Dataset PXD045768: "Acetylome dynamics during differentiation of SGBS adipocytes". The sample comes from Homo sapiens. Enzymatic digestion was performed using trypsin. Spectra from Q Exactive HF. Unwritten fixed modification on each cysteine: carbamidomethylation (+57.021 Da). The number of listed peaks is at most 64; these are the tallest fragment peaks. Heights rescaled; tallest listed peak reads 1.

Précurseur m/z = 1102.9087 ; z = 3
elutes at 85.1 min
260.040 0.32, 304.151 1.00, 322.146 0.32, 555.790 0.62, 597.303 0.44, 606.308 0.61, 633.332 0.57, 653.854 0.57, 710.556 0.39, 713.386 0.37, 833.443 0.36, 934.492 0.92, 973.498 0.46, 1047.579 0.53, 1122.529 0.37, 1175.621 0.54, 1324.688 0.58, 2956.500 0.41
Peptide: RLDK[Acetyl]FAAEHTIFASNTSSLQITSIANATTR (0.85) or [Acetyl]-RLDKFAAEHTIFASNTSSLQITSIANATTR (0.05)
Calculated mass: 3305.7004 Da | Explained intensity: 66% | Bond coverage: 9 of 29 | Source protein: Hydroxyacyl-coenzyme A dehydrogenase, mitochondrial (HADH, Q16836) | Protein positions: 133-162 | Species: Homo sapiens | Neutral mass: 3305.704 Da | Order not shown by the fragments: R1-E8, F12-L19, S23-I24, A25-R30
Fragment ions, taking the likeliest candidate:
555.790 → b9++
597.303 → b10-H2O++
606.308 → b10++
633.332 → y6+
653.854 → b11-H2O++
833.443 → y8+
934.492 → y9+
973.498 → b8+
1047.579 → y10+
1175.621 → y11+
1324.688 → b11+